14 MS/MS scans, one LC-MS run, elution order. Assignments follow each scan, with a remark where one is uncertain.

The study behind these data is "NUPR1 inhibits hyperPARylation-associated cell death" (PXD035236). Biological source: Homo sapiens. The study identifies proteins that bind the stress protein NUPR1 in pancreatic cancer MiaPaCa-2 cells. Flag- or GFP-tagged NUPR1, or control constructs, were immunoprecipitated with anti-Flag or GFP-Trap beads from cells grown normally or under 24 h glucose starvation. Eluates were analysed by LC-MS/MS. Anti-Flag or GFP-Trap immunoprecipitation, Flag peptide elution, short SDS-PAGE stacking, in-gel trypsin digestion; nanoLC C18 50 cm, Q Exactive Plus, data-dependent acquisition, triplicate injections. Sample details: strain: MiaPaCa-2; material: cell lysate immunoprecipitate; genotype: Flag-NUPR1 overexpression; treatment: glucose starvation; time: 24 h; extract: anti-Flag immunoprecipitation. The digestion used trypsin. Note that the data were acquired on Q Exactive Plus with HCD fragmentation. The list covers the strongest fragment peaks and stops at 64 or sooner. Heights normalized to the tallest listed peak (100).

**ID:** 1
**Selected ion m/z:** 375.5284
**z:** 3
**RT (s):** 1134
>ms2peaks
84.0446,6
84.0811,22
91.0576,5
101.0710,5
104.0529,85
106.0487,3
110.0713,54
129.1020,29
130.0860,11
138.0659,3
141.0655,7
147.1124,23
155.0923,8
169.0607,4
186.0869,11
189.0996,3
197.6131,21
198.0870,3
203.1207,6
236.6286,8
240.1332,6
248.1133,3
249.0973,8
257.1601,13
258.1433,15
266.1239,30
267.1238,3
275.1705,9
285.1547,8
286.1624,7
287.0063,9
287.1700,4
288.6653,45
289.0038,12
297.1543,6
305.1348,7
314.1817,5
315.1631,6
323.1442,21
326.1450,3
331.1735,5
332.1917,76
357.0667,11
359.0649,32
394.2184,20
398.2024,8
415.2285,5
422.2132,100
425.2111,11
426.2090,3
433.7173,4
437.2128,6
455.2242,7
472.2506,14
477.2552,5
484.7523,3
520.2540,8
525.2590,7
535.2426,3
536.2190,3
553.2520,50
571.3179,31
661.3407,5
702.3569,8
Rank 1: none found

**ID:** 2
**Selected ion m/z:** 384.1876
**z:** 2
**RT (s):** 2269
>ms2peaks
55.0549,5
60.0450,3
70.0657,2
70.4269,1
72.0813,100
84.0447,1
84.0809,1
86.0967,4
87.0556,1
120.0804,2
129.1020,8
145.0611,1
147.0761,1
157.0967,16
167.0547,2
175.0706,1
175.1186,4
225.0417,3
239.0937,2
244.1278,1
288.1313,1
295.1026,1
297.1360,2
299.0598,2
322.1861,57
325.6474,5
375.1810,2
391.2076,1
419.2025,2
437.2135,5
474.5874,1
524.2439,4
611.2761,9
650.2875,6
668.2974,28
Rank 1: VGSSN[Deamidated]FR
Probability: 99%
Other contenders: none
Modifications: deamidation on N5
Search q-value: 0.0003
Protein's organism: Homo sapiens
Residues whose order the peaks leave open: none
Peak assignments: 72.0813 (Imm-V), 322.1861 (y2), 668.2974 (y6), 157.0967 (b2), 611.2761 (y5), 129.1020 (a2), 650.2875 (y6-H2O), 437.2135 (y3), 325.6474 (y6-H2O^2), 175.1186 (y1), 524.2439 (y4), 60.0450 (Imm-S), 120.0804 (Imm-F), 375.1810 (prec-H2O^2), 297.1360 (y5-H2O^2), 419.2025 (y3-H2O), 244.1278 (b3), 145.0611 (int GS), 175.0706 (int SS), 147.0761 (int SS-CO)

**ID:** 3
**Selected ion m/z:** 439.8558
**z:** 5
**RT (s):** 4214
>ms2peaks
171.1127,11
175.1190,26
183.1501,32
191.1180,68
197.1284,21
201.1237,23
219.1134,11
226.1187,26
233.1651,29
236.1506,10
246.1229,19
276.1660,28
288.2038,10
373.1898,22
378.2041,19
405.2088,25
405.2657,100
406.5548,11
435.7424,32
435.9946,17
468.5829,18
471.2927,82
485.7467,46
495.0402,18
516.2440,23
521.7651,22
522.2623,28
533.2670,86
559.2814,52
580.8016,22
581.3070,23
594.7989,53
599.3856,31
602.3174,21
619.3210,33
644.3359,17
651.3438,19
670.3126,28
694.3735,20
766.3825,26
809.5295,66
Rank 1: AFNKPHLAN[Deamidated]GHVVPIKPQVK
Probability: 75%
Other contenders: AFN[Deamidated]KPHLANGHVVPIKPQVK (15%)
Protein's organism: Homo sapiens
Peak assignments under the best match: 405.2657 (y7^2), 471.2927 (y4), 191.1180 (a2), 809.5295 (y7), 594.7989 (b11^2), 599.3856 (y5), 644.3359 (b12^2), 219.1134 (b2), 236.1506 (y4^2)

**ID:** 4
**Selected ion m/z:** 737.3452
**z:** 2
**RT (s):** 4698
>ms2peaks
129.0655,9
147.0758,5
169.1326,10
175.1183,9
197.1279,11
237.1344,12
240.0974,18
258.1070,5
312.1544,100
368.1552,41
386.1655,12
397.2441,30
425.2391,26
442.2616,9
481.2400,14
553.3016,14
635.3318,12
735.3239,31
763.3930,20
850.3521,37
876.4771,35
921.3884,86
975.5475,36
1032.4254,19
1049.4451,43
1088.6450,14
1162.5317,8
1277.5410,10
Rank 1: [Delta:H(2)C(2)]-LGDLQADSEESQR
Probability: 90%
Other contenders: none
Modifications: an acetaldehyde adduct on the N-terminus
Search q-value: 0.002
Protein's organism: Homo sapiens
Residues whose order the peaks leave open: L1-G2, S8-Q12
Peak assignments: 312.1544 (b3), 921.3884 (y8), 1049.4451 (y9), 850.3521 (y7), 735.3239 (y6), 397.2441 (a4), 425.2391 (b4), 1032.4254 (y9-NH3), 553.3016 (b5), 197.1279 (b2), 169.1326 (a2), 175.1183 (y1), 1162.5317 (y10)

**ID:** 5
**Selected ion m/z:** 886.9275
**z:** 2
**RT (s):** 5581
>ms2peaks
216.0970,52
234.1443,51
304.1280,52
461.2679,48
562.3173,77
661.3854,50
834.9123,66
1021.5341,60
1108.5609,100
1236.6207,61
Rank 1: SSFSQQSTC[Carbamidomethyl]VVTNLSK
Probability: 90%
Other contenders: none
Modifications: carbamidomethylation on C9
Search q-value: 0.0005
Protein's organism: Homo sapiens
Residues whose order the peaks leave open: S1-Q5, T8-V10, N13-L14, S15-K16
Peak assignments: 1108.5609 (y10), 562.3173 (y5), 1236.6207 (y11), 1021.5341 (y9), 216.0970 (int SQ), 304.1280 (b3-H2O), 234.1443 (y2), 661.3854 (y6), 461.2679 (y4)

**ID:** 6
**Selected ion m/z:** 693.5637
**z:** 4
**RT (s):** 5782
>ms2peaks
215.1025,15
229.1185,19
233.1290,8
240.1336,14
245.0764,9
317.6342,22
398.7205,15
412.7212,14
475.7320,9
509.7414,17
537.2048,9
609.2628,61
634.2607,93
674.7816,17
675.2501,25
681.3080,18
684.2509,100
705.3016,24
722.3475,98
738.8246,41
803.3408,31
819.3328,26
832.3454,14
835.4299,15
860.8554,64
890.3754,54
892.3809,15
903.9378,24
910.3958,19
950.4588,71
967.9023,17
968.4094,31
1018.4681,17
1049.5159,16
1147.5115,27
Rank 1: LDHDGAILDVDEDDVEKANAPSC[Carbamidomethyl]DR with an M+2 precursor
Probability: 99%
Other contenders: none
Modifications: carbamidomethylation on C23
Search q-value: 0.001
Protein's organism: Homo sapiens
Residues whose order the peaks leave open: L1-D2, H3-A6, D14-V15, S22-R25
Peak assignments: 722.3475 (b7), 634.2607 (y5), 950.4588 (b9), 860.8554 (y15^2), 609.2628 (b6), 890.3754 (y8), 738.8246 (y13^2), 803.3408 (y14^2), 968.4094 (y17^2 M+1), 1147.5115 (y10), 819.3328 (y7), 705.3016 (y6), 317.6342 (y5^2), 910.3958 (y16^2), 229.1185 (b2), 681.3080 (y12^2), 967.9023 (y17^2), 1018.4681 (y9), 509.7414 (y9^2), 1049.5159 (b10), 215.1025 (int DV), 835.4299 (b8), 245.0764 (int DE), 537.2048 (y4), 475.7320 (b9^2)

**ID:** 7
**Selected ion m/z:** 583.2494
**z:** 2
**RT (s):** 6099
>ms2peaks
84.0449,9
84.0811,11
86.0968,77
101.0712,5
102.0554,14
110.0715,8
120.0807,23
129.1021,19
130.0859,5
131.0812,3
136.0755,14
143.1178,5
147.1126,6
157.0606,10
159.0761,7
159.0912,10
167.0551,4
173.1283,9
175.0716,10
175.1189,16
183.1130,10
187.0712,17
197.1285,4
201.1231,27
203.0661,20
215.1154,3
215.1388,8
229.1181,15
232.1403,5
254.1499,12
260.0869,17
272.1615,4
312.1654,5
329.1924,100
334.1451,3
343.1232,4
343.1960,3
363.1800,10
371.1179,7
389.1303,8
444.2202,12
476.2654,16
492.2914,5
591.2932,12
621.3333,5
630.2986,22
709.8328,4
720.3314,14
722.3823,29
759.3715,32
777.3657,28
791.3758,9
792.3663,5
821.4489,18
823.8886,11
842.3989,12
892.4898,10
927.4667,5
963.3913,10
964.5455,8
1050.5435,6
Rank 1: SN[Deamidated]GEFWDPGR
Probability: 98%
Other contenders: none
Modifications: deamidation on N2
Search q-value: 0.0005
Protein's organism: Homo sapiens
Residues whose order the peaks leave open: S1-N2
Peak assignments: 329.1924 (y3), 777.3657 (y6), 120.0807 (Imm-F), 630.2986 (y5), 203.0661 (b2), 260.0869 (b3), 175.1189 (y1), 102.0554 (Imm-E), 444.2202 (y4), 175.0716 (a2), 159.0912 (Imm-W), 84.0449 (Imm-E-H2O), 389.1303 (b4), 371.1179 (b4-H2O), 232.1403 (y2), 312.1654 (y3-NH3), 215.1154 (y2-NH3)

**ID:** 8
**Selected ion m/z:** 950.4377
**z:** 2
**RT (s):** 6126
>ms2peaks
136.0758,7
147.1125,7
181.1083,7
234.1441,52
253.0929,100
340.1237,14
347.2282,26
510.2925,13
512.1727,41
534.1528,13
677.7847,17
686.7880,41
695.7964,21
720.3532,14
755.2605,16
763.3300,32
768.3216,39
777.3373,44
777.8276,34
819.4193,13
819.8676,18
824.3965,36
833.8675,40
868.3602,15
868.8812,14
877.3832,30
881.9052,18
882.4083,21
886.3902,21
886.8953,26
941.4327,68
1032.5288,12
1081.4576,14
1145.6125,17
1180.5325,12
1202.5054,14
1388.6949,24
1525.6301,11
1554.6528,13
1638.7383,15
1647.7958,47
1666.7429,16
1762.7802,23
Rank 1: unidentified

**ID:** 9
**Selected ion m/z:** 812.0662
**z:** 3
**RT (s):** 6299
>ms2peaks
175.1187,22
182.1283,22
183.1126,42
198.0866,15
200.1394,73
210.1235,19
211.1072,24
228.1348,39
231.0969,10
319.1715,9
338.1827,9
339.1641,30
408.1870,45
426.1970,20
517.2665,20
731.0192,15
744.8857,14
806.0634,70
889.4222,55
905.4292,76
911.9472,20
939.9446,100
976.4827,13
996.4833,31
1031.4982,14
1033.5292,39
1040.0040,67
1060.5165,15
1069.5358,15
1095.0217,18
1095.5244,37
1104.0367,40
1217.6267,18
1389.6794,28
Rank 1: QVQSLTC[Carbamidomethyl]EVD[Carbamidomethyl]ALKGTNESLER
Probability: 70%
Other contenders: none
Peak assignments: 939.9446 (y16^2), 905.4292 (y8), 200.1394 (a2), 806.0634 (prec-H2O^3), 1040.0040 (y18^2), 889.4222 (y15^2), 1104.0367 (y19^2), 1033.5292 (y9), 228.1348 (b2), 1095.5244 (y19-NH3^2), 996.4833 (y17^2), 339.1641 (b3-NH3), 1389.6794 (y12), 211.1072 (b2-NH3), 175.1187 (y1), 517.2665 (y9^2), 426.1970 (b4-NH3), 210.1235 (b2-H2O), 1095.0217 (y19-H2O^2), 744.8857 (y13^2), 1031.4982 (y18-NH3^2), 338.1827 (b3-H2O)

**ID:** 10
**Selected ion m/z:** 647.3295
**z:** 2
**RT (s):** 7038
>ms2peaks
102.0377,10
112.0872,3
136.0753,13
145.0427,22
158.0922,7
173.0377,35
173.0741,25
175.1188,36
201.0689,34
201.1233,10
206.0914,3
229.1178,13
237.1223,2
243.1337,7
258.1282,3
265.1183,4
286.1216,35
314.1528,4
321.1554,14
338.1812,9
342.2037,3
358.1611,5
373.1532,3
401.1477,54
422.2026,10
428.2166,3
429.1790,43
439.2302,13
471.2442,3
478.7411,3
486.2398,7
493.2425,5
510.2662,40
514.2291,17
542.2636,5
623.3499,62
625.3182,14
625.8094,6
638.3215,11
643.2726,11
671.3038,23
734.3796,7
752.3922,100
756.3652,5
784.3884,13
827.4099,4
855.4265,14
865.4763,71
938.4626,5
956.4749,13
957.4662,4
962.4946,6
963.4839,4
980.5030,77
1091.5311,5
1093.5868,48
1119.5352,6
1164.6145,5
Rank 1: not identified

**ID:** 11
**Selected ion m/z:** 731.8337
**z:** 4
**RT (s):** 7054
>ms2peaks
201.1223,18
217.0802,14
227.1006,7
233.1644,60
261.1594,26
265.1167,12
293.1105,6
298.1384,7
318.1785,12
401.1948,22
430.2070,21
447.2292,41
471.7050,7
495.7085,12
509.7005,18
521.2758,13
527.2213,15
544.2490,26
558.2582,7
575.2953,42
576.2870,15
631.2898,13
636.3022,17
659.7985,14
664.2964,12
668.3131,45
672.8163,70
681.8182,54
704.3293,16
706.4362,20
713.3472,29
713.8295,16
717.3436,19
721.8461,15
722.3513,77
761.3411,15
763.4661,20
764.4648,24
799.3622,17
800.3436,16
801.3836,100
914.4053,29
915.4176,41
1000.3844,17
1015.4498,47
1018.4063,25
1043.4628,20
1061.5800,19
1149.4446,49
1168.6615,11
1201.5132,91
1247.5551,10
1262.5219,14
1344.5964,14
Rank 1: SSQHSLC[Carbamidomethyl]SMMIVDTPGFQNPEQGGSAR with an M+3 precursor
Probability: 90%
Other contenders: none
Modifications: carbamidomethylation on C7
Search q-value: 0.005
Protein's organism: Homo sapiens
Residues whose order the peaks leave open: S1-S5, L6-C7, S8-M9, V12-T14, G16-Q18, G23-R27
Peak assignments: 801.3836 (y8), 672.8163 (y13^2), 1149.4446 (b10), 575.2953 (y6), 915.4176 (y9), 447.2292 (y5), 544.2490 (int PGFQN), 1018.4063 (b9), 401.1948 (y8^2), 430.2070 (y5-NH3), 509.7005 (b9^2), 1000.3844 (b9-H2O), 704.3293 (y7), 800.3436 (b7), 527.2213 (b5), 1262.5219 (b11), 664.2964 (y13-NH3^2), 1247.5551 (y12), 558.2582 (y6-NH3)

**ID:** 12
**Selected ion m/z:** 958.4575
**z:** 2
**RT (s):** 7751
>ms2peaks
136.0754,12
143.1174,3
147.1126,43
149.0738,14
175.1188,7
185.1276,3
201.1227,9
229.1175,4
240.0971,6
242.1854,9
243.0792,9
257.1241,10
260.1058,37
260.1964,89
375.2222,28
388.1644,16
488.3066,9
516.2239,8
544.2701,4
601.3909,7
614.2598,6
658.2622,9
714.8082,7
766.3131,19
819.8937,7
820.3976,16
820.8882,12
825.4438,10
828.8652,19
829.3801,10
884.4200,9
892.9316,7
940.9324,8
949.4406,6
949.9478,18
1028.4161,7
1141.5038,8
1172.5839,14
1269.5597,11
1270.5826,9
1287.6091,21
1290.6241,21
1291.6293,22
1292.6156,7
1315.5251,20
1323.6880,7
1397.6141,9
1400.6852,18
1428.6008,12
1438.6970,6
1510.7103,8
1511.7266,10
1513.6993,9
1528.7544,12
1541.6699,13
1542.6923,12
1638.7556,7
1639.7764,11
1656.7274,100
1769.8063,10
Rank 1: MQQQLDEYQELLDIK with a sodium ion in place of a proton (+21.982 Da) (unlocalised)
Probability: 90%
Other contenders: none
Protein's organism: Homo sapiens
Peak assignments: 1656.7274 (b13), 260.1964 (y2), 147.1126 (y1), 260.1058 (b2), 375.2222 (y3), 1287.6091 (y10), 1315.5251 (b10), 766.3131 (b6), 1400.6852 (y11), 949.9478 (prec-NH3^2), 820.3976 (y13-NH3^2), 388.1644 (b3), 1541.6699 (b12), 136.0754 (Imm-Y), 1528.7544 (y12), 1428.6008 (b11), 1639.7764 (y13-NH3), 1511.7266 (y12-NH3), 1769.8063 (b14), 257.1241 (int QQ), 488.3066 (y4), 1513.6993 (a12), 243.0792 (b2-NH3), 884.4200 (y14-NH3^2), 1270.5826 (y10-NH3), 242.1854 (y2-H2O), 201.1227 (int LD-CO), 516.2239 (b4), 892.9316 (y14^2), 601.3909 (y5), 819.8937 (y13-H2O^2), 949.4406 (prec-H2O^2), 229.1175 (int LD)

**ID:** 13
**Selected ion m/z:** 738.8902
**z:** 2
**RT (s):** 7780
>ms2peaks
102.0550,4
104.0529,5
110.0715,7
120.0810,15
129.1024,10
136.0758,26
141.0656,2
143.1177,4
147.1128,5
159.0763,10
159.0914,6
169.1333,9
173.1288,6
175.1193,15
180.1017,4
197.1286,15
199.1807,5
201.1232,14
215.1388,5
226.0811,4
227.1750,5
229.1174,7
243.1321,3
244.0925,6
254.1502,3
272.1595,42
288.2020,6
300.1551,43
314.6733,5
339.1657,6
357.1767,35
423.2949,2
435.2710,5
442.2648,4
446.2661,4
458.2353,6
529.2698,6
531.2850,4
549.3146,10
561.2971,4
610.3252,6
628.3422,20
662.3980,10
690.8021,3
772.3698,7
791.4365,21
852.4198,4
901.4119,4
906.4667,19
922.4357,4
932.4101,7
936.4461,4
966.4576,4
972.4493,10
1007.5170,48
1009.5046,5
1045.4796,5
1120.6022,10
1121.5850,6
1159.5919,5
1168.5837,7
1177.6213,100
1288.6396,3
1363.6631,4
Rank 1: LE[Carbamidomethyl]GLTDEINFLR
Probability: 65%
Other contenders: [Carbamidomethyl]-LEGLTDEINFLR (10%)
Peak assignments under the best match: 1177.6213 (y10), 1007.5170 (y8), 300.1551 (b2), 272.1595 (a2), 357.1767 (b3), 791.4365 (y6), 906.4667 (y7), 120.0810 (Imm-F), 175.1193 (y1), 197.1286 (int LT-H2O), 662.3980 (y5), 1120.6022 (y9), 549.3146 (y4), 244.0925 (int E[Carbamidomethyl]G), 339.1657 (b3-H2O), 288.2020 (y2), 435.2710 (y3), 215.1388 (int LT), 102.0550 (Imm-E), 226.0811 (int E[Carbamidomethyl]G-H2O), 243.1321 (int EI)

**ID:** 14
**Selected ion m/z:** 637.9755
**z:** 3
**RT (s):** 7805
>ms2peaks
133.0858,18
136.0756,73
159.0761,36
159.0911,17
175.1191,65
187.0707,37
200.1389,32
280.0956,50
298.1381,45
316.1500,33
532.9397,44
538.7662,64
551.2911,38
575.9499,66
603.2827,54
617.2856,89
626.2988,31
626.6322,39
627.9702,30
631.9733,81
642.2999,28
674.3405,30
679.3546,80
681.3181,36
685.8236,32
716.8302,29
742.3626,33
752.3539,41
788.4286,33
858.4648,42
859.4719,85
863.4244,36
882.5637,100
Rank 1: GEELLSPLNLEQAAYAR with a calcium ion in place of two protons (+37.947 Da) (unlocalised)
Probability: 40%
Other contenders: none
Peak assignments: 631.9733 (prec-H2O^3), 679.3546 (y6), 136.0756 (Imm-Y), 575.9499 (y15^3), 175.1191 (y1), 532.9397 (y14^3), 551.2911 (y5), 187.0707 (b2), 863.4244 (y15^2), 159.0761 (a2), 742.3626 (y13^2), 685.8236 (y12^2), 642.2999 (y11^2)